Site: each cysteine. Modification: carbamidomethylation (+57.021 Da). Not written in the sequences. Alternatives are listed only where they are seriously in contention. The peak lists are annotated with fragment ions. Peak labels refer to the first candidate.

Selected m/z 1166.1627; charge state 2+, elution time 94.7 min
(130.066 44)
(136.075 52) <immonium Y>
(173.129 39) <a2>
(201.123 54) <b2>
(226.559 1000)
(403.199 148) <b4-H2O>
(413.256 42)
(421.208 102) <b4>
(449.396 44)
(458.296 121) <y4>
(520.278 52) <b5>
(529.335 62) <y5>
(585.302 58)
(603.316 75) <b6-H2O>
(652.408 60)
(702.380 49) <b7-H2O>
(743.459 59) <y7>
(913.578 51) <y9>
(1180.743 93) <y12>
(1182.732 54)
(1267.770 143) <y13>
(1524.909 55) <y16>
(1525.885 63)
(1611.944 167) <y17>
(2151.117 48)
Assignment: TVYGVTVSGSLSPVAGLTLAPTLK
Confidence: fairly confident, 90%
Molecular formula: C106H179N25O33
Monoisotopic mass: 2330.3097 Da
Share of listed intensity explained: 48%
Bond coverage: 11 of 23
From protein: Uncharacterized protein (SAMN02745226_00382, A0A1M7S047)
Taxon: Fervidobacterium gondwanense
Order taken from the database: T1-V2, Y3-G4, T6-V7, G9-L11, P13-A15, G16-L17, T18-L19, P21-K24

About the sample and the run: Source species: Fervidobacterium gondwanense DSM 13020. Sample details: strain: DSM 13020; genome: CP126501. The digesting enzyme was trypsin. Acquisition instrument: Orbitrap Exploris 480.